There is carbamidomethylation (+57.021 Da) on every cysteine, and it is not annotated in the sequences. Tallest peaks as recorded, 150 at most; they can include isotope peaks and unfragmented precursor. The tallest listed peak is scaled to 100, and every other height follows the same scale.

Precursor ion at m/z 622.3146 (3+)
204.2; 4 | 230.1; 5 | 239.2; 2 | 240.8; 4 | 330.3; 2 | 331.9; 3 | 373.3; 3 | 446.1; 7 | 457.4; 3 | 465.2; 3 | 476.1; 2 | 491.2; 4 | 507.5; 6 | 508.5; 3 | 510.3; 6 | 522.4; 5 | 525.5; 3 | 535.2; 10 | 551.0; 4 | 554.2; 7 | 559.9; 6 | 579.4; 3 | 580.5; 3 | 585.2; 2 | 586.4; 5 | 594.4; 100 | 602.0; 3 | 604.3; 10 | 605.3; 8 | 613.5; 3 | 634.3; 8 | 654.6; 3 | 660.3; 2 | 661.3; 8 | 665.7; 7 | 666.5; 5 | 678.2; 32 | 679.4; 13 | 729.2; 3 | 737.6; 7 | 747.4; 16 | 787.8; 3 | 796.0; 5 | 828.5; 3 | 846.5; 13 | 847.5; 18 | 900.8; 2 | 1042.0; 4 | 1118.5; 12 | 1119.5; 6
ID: ASDQYLPPFVIVDESGK - 0.90
Molecular formula: C85H129N19O28; Intensity explained: 59%; Backbone bonds with an ion: 6 of 16; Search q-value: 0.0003; Residues the ladder does not order: A1-L6, P7-F9, D13-S15, G16-K17
What each peak is:
  204.2 y2+
  510.3 b9++
  535.2 y5+
  559.9 b10++
  594.4 y11++
  634.3 y6+
  660.3 b6-H2O+
  661.3 b6-NH3+
  678.2 b6+
  679.4 b6+ isotope
  747.4 y7+
  828.5 y8-H2O+
  846.5 y8+
  1118.5 b10+
  1119.5 b10+ isotope

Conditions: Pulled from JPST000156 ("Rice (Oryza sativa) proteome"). The sample originates from Oryza sativa. Recorded for this sample: material: undifferentiated cultured cells; extract: tryptic digest; fraction: IEF fraction 1. Peptides were generated by digestion with trypsin. Source instrument: LTQ Orbitrap. Fragment tolerance: 0.5 m/z.